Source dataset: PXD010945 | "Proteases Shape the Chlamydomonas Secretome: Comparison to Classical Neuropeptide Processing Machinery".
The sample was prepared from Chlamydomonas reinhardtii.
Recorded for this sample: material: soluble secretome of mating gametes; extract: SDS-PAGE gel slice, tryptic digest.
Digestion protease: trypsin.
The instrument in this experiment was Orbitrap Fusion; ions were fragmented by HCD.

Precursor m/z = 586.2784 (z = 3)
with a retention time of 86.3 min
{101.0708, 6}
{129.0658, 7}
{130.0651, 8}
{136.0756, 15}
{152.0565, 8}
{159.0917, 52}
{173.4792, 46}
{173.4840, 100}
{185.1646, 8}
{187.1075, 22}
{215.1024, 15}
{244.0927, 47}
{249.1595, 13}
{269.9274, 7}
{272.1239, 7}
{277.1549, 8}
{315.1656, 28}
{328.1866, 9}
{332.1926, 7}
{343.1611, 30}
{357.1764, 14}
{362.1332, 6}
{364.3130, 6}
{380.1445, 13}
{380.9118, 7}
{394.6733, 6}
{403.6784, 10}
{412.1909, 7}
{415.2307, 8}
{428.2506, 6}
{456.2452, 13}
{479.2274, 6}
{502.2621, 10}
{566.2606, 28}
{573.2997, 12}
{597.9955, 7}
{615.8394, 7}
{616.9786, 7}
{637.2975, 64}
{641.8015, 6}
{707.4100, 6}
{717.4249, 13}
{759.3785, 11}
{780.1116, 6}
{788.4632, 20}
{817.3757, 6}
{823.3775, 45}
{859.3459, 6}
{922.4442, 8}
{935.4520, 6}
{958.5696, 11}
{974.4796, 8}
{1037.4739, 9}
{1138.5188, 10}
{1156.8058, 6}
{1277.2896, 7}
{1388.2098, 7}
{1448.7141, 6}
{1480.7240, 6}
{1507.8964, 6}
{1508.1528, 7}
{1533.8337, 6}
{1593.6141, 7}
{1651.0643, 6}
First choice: GADVIYTDVWASM[Oxidation]GQK, probability 99%
Elemental formula: C77H117N19O26S | Calculated monoisotopic mass: 1755.8138 Da | Precursor mass error: -0.2 ppm | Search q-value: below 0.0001 | Protein match: ornithine carbamoyltransferase (CHLRE_12g489700v5, A8ILJ9) | Position in protein: 271-286 | Observed mass: 1755.813 Da
Labelled peaks: 101.0708 [a2], 129.0658 [b2], 136.0756 [imm Y], 159.0917 [imm W], 187.1075 [DV-CO internal], 215.1024 [DV internal], 244.0927 [b3], 249.1595 [IY-CO internal], 277.1549 [IY internal], 315.1656 [y3-NH3], 328.1866 [DVI internal], 332.1926 [y3], 343.1611 [b4], 362.1332 [YTD-H2O internal], 380.1445 [YTD internal], 403.6784 [y7-NH3++], 412.1909 [y7++], 415.2307 [y4-CH4SO], 428.2506 [a5], 456.2452 [b5], 479.2274 [y4], 502.2621 [y5-CH4SO], 566.2606 [y5], 573.2997 [y6-CH4SO], 637.2975 [y6], 759.3785 [y7-CH4SO], 817.3757 [b8-H2O], 823.3775 [y7], 922.4442 [y8], 1037.4739 [y9], 1138.5188 [y10]